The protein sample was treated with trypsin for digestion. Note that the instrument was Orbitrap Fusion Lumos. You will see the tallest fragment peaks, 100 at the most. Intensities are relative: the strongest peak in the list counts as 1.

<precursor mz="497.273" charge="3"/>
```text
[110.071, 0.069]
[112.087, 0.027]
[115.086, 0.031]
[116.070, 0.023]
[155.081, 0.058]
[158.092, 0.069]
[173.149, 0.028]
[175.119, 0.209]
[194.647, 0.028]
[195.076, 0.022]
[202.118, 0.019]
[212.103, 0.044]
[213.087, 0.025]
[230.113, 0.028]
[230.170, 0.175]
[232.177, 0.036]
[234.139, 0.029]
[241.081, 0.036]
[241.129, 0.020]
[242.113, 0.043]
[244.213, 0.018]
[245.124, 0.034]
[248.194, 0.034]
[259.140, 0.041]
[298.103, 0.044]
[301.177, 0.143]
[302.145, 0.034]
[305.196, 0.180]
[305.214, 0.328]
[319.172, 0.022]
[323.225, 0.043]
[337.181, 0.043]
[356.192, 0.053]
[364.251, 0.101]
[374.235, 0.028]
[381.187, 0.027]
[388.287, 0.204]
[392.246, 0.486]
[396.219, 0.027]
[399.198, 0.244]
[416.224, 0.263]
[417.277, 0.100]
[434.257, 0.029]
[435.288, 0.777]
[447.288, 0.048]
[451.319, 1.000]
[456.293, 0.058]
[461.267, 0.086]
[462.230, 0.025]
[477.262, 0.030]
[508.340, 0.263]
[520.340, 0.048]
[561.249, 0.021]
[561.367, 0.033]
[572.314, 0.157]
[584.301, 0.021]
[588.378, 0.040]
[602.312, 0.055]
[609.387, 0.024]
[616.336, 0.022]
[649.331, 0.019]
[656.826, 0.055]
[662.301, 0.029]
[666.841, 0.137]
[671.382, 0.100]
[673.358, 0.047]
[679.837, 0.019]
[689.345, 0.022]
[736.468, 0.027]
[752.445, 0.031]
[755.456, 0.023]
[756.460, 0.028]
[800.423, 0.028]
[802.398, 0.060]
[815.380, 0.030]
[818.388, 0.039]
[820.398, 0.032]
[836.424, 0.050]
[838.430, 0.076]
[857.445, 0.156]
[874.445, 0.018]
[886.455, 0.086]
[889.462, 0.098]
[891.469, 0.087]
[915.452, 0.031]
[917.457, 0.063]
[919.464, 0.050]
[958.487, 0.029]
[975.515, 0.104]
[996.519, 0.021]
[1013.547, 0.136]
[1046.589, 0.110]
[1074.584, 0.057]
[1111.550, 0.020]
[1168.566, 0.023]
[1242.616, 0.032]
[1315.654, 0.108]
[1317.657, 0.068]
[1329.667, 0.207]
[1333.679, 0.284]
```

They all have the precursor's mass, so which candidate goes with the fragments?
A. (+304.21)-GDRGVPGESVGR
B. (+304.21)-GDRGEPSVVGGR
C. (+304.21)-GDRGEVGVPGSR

(+304.21)-GDRGEVGVPGSR, choice C. Tally of matched b and y ions: 5 for A, 6 for B and 11 for C.

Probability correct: 0.99
Assignments: 305.214: intact tag; 416.224: y4; 399.198: y4-NH3; 175.119: y1; 572.314: y6; 857.445: y9; 1013.547: y10; 1046.589: a8; 975.515: b7; 671.382: y7; 158.092: y1-NH3; 802.398: b5-NH3; 1074.584: b8; 673.358: b4-NH3; 242.113: internal PGS; 337.181: b4-NH3^2; 245.124: y2-NH3; 302.145: y3-NH3; 477.262: b2; 958.487: b7-NH3; 800.423: y8; 112.087: imm R-NH3; 319.172: y3; 616.336: b3-NH3; 996.519: y10-NH3; 1111.550: y11-NH3